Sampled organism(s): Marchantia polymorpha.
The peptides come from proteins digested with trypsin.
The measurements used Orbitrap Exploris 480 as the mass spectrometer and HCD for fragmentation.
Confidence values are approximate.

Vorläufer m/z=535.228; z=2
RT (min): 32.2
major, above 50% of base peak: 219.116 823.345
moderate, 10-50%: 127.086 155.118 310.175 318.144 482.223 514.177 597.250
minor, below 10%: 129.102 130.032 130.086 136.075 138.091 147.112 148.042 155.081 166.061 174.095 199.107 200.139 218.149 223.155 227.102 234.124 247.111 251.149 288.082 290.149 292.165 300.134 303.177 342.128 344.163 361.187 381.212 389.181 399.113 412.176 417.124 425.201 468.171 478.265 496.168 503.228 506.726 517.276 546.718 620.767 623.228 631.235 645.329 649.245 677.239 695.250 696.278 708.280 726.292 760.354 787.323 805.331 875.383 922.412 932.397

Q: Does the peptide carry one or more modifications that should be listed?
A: Yes. To be listed: oxidation on M1.

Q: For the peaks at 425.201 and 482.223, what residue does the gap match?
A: Observed 57.022, residue mass 57.021, matched to glycine (G).

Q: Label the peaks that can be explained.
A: 147.112 y1+ +K | 310.175 y2+ +Y | 425.201 y3+ +D | 482.223 y4+ +G | 597.250 y5+ +D | 726.292 y6+ +E | 823.345 y7+ +P | 412.176 y7++ | 922.412 y8+ +V | 247.111 b2+ +M[Oxidation]V | 344.163 b3+ +P | 129.102 y1-H2O+ | 130.086 y1-NH3+ | 292.165 y2-H2O+ | 708.280 y6-H2O+ | 805.331 y7-H2O+ | 696.278 b7-CH4SO+ | 219.116 a2+ | 503.228 p-CH4SO++ | 199.107 int. PE-CO | 227.102 int. PE | 288.082 int. DGD | 342.128 int. PED | 417.124 int. EDGD | 514.177 int. PEDGD | 677.239 int. PEDGDY | 136.075 imm(Y)

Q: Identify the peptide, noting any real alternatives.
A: M[Oxidation]VPEDGDYK - very strong, 99%
Probable co-eluting peptide: LHIGGNHDDQVDAGR (3+, m/z 535.26): 251.149 b2+ | 303.177 y3+ | 517.276 y5+ | 645.329 y6+ | 760.354 y7+ | 875.383 y8+